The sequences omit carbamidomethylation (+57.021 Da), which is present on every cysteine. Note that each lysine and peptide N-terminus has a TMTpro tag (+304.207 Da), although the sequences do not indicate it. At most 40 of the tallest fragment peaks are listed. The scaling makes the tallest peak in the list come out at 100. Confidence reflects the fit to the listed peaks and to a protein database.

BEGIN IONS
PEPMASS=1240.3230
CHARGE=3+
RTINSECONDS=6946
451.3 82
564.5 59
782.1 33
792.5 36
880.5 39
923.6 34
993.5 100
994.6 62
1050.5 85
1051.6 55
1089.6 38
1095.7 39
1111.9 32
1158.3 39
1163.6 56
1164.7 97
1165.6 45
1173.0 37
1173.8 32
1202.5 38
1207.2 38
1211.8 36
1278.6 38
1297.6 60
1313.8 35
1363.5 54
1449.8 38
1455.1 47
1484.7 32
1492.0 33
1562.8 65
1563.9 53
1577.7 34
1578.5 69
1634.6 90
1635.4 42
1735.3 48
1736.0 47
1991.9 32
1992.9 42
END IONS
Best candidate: ANLNYIGLDGNIGCLVN(deam)GAGLAM(ox)ATMDIIK with an M+1 precursor, 85%
Formula: C149[13C]14H271N37[15N]4O50S3
Theoretical neutral mass: 3716.9437 Da
Explained intensity: 51%
Source protein: Succinate--CoA ligase [ADP-forming] subunit beta, mitochondrial (SUCLA2, Q9P2R7)
Residues: 307-336
Organism: Homo sapiens
Measured neutral mass: 3717.947 Da (M+1 peak)
Order not fixed by the main ion series: A1-Y5, G7-L8, D9-N11, G13-L21, A22-M23, A24-T25, D27-I28
Peaks accounted for: y1 (451.3), y2 (564.5), y4 (792.5), b5 (880.5), y5 (923.6), b6 (993.5), b6 M+1 (994.6), b7 or y17 2+ (1050.5), y7 (1095.7), b8 (1163.6), b9 or y22 2+ (1278.6), y9 (1313.8), y24 2+ (1363.5), b11 (1449.8), b12 (1562.8), b12 M+1 (1563.9), b28 2+ (1577.7), b29 2+ (1634.6)

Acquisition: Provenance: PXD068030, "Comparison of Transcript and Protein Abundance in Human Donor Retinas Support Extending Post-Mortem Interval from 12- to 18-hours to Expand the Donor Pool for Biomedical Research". Taxon: Homo sapiens. Sample details: material: retina (macular punch inferior to fovea); mixed in multiplex: post-mortem interval 12 h and 18 h, 7 donors; fraction: high pH fraction 32% acetonitrile. Digestion protease: trypsin. These are CID spectra acquired on Orbitrap Eclipse. Low-resolution MS/MS; allow 0.5 m/z on fragment masses.